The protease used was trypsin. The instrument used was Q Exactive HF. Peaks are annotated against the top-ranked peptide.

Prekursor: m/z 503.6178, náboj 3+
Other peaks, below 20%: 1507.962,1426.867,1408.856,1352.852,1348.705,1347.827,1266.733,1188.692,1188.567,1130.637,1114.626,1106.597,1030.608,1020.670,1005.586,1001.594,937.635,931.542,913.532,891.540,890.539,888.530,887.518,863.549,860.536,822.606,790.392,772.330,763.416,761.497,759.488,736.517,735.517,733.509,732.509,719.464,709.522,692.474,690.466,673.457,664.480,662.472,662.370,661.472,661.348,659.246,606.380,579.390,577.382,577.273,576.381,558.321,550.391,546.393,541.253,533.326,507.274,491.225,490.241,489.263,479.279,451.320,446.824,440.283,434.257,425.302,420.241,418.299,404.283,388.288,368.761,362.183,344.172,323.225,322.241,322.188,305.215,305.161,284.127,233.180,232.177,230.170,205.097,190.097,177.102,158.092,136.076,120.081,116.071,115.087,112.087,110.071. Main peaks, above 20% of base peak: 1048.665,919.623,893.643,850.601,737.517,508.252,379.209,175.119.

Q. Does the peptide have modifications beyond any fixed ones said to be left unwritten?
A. Yes, record a TMTpro tag on the N-terminus, a TMTpro tag on K1 and trioxidation on C3.

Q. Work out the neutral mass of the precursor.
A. Take the m/z, subtract 1.00728, multiply what remains by 3, and you get 1507.832 Da.

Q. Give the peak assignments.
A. y1+ +R (175.119), y2+ +F (322.188), y3+ +G (379.209), y4+ +E (508.252), y5+ +C[Trioxidation] (659.246), y6+ +I (772.330), b1+ +[TMTpro]-K[TMTpro] (737.517), b2+ +I (850.601), b3+ +C[Trioxidation] (1001.594), b4+ +E (1130.637), y1-NH3+ (158.092), y2-NH3+ (305.161), y3-NH3+ (362.183), y4-H2O+ (490.241), y4-NH3+ (491.225), a1+ (709.522), a2+ (822.606), internal GF-CO (177.102), internal GF (205.097), imm R-NH3 (112.087), imm F (120.081), tag ion (305.215)

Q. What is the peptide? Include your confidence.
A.
  [TMTpro]-K[TMTpro]IC[Trioxidation]EGFR	strong

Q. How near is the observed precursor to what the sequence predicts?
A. The theoretical value, m/z 503.6177, yields a relative error of +0.1 ppm.